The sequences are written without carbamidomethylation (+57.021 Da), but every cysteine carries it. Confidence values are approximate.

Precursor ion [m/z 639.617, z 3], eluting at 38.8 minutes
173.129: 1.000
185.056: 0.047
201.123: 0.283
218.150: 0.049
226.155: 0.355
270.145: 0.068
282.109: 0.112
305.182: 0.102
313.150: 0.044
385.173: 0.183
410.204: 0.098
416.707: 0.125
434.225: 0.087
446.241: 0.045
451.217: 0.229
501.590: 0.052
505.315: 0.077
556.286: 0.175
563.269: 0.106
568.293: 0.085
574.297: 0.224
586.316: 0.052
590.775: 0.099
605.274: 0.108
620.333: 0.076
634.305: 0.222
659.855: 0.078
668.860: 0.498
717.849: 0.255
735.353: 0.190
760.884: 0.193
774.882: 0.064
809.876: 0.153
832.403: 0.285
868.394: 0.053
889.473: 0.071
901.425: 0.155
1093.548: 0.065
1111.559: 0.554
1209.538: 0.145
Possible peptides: {"SLS[Phospho]DPKPLS[Phospho]PTAEESAK": "98%"}
Monoisotopic mass: 1915.8217 Da; Share of listed intensity explained: 79%; Backbone bonds with an ion: 10 of 16
Explained peaks: a2 = 173.129, b2 = 201.123, y2 = 218.150, internal PK = 226.155, b3-98 = 270.145, y3 = 305.182, b4-98 = 385.173, y8(2+) = 416.707, y4 = 434.225, y9-98(2+) = 451.217, y11-98(2+) = 556.286, y5 = 563.269, y11(2+) = 605.274, y12-98(2+) = 620.333, y6 = 634.305, y13-98(2+) = 668.860, y13(2+) = 717.849, y7 = 735.353, y15-98(2+) = 809.876, y8 = 832.403, y9-98 = 901.425, y11-98 = 1111.559, y11 = 1209.538

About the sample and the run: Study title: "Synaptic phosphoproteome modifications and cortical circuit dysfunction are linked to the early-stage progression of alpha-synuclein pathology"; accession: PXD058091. This sample is of Mus musculus origin. Digestion protease: trypsin. Instrument: Orbitrap Fusion Lumos, HCD.